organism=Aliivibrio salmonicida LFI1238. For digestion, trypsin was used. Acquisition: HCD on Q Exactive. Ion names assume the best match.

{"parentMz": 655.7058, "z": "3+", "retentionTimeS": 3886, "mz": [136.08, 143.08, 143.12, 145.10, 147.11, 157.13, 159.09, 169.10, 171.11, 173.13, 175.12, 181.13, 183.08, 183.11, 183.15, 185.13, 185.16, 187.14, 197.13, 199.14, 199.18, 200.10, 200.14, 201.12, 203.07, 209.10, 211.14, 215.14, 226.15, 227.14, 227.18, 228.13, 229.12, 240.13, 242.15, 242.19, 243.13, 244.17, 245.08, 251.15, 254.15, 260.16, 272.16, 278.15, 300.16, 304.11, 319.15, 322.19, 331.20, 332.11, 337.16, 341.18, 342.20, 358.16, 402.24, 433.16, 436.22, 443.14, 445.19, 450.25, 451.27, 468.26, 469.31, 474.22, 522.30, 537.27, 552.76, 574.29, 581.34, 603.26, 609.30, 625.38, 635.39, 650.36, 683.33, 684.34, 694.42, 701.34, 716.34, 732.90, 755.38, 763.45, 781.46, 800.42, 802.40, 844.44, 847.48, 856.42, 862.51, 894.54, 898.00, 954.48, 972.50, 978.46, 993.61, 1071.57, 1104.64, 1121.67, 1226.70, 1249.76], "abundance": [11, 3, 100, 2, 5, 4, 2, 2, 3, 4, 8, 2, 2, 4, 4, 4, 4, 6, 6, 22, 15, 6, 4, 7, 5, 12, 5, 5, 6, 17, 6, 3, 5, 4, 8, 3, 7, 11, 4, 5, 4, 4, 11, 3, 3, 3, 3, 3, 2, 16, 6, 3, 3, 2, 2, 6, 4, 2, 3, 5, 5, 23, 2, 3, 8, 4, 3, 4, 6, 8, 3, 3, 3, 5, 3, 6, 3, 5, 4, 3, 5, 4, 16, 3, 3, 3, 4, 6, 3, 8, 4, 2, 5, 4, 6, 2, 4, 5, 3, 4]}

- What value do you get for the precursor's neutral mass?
  1964.096 Da, obtained as 3 × (m/z − 1.00728).

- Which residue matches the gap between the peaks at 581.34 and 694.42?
  Taking the difference yields 113.08, in agreement with leucine or isoleucine (L/I), residue mass 113.08.

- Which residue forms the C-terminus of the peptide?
  Leucine or isoleucine (L/I)

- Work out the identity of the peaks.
  y2 +QL (260.16), y3 +A (331.20), y4 +H (468.26), y5 +I (581.34), y6 +L (694.42), y7 +S (781.46), y8 +I (894.54), y9 +V (993.61), y10 +Q (1121.67), y11 +K (1249.76), y11 2+ (625.38), y15 2+ (847.48), y16 2+ +T (898.00), b1 +[+57.0215]-L (171.11), b2 +T (272.16), b4 +SD (474.22), b5 +E (603.26), b6 +I (716.34), b7 +K (844.44), b8 +Q (972.50), b9 +V (1071.57), y2-H2O (242.15), y2-NH3 (243.13), y4-H2O (450.25), y7-H2O (763.45), y10-NH3 (1104.64), b2-H2O (254.15), b3-H2O (341.18), b8-H2O (954.48), a1 (143.12), a2 (244.17), internal-IS-CO (173.13), internal-IS-H2O (183.11), internal-LI-CO (199.18), internal-AQ (200.10), internal-QV-CO (200.14), internal-IS (201.12), internal-SD (203.07), internal-HA (209.10), internal-LI (227.18), internal-QV (228.13), internal-IK (242.19), internal-DE (245.08), internal-IH (251.15), internal-TSD (304.11), internal-IHA (322.19), internal-SDE (332.11), internal-HAQ (337.16), internal-DEI (358.16), internal-TSDE (433.16), internal-SDEI (445.19), internal-SLIH (451.27), internal-IKQV (469.31)

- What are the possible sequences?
  #1 [+57.0215]-LTSDEIKQVISLIHAQL (confidence 85%)

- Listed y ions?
  y2, y3, y4, y5, y6, y7, y8, y9, y10, y11, y15 and y16.

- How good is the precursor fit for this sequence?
  The theoretical m/z is 655.7054, which gives an error of +0.7 ppm.

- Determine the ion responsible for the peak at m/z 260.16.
  The ion y2 gives the peak at m/z 260.16; it corresponds to the last 2 residues (QL), charge 1+.